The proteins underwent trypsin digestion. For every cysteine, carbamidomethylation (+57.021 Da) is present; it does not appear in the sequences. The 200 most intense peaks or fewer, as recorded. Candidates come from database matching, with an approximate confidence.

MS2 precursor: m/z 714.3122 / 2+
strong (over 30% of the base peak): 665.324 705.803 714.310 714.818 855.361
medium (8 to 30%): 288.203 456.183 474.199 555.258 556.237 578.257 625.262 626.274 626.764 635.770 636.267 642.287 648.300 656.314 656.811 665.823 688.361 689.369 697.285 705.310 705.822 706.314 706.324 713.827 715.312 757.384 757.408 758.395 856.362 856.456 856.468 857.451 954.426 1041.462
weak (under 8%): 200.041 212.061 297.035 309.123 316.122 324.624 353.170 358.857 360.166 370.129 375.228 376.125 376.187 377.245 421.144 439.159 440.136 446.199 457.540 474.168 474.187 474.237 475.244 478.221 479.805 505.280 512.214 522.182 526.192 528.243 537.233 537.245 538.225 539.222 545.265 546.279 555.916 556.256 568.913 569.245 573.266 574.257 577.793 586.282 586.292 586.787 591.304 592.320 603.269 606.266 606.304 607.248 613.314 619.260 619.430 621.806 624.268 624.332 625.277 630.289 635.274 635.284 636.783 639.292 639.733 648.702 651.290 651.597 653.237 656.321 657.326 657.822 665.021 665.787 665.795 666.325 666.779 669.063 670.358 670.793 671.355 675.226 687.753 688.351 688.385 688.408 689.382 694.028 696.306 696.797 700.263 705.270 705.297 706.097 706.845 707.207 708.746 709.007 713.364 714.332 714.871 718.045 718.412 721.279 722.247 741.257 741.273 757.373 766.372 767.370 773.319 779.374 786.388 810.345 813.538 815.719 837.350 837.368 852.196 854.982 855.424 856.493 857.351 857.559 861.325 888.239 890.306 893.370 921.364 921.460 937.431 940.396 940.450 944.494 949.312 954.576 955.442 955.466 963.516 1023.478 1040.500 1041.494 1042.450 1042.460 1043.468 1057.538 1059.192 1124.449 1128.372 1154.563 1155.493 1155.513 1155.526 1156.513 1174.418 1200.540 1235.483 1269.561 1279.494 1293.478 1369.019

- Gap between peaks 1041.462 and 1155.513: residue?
  gap=114.051; residue=asparagine (N); residue mass=114.043

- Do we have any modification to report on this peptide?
  Yes. What should be reported: phosphorylation on S7.

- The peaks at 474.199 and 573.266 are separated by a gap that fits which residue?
  Measured gap 99.067 versus residue mass 99.068: a match to valine (V).

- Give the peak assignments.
    288.203 y2
  370.129 b4-NH3
  375.228 y3
  446.199 a5
  456.183 b5-H2O
  474.199 b5
  545.265 a6
  555.258 b6-H2O
  556.237 b6-NH3
  556.256 b6-H2O isotope
  569.245 y10-H2O^2
  573.266 b6
  578.257 y10^2
  586.292 y11-H3PO4^2
  591.304 y5
  621.806 y12-H3PO4^2
  626.274 y11-H2O^2
  626.764 y11-NH3^2
  635.274 y11^2
  642.287 b7-H3PO4
  665.324 prec-H3PO4^2
  665.823 prec-H3PO4^2 isotope
  666.325 prec-H3PO4^2 2nd isotope
  670.358 y6-H2O
  670.793 y12^2
  671.355 y6-H2O isotope
  688.361 y6
  689.369 y6 isotope
  705.310 prec-H2O^2
  705.803 prec-NH3^2
  714.310 prec^2
  714.818 prec^2 isotope
  722.247 b7-H2O
  757.384 y7-H3PO4
  837.350 y7-H2O
  855.361 y7
  856.362 y7 isotope
  856.456 y8-H3PO4
  954.426 y8
  1041.462 y9
  1042.450 b11-H3PO4
  1042.460 y9 isotope
  1043.468 y9 2nd isotope
  1057.538 y10-H3PO4
  1155.513 y10
  1155.526 b12-H3PO4
  1156.513 y10 isotope
  1235.483 b12-H2O
  1269.561 y11

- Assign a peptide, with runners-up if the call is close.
  SANNSVS[Phospho]PSESLR - 90%